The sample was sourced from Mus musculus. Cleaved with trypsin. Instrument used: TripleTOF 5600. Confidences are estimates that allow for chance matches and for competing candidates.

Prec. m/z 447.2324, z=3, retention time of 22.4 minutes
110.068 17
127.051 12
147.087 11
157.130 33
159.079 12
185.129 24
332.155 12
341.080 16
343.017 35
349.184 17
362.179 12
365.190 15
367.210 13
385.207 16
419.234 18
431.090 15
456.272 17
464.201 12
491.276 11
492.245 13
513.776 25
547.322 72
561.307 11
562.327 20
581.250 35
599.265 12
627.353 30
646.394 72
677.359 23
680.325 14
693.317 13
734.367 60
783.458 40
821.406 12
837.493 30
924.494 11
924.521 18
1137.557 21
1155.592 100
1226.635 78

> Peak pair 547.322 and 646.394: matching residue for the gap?
The step is 99.072; valine (V) has residue mass 99.068 and matches it.

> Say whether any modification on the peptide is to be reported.
None.

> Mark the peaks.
{"349.184": "y3 +SSR", "547.322": "y5 +VV", "646.394": "y6 +V", "783.458": "y7 +H", "513.776": "y10++ +DGA", "1155.592": "y11 +E", "1226.635": "y12 +A", "185.129": "b2 +LA", "332.155": "y3-NH3", "419.234": "y8-NH3++", "1137.557": "y11-H2O", "110.068": "Imm-H"}

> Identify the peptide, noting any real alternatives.
LAEDGAHVVVSSR
Assignment confidence: 0.90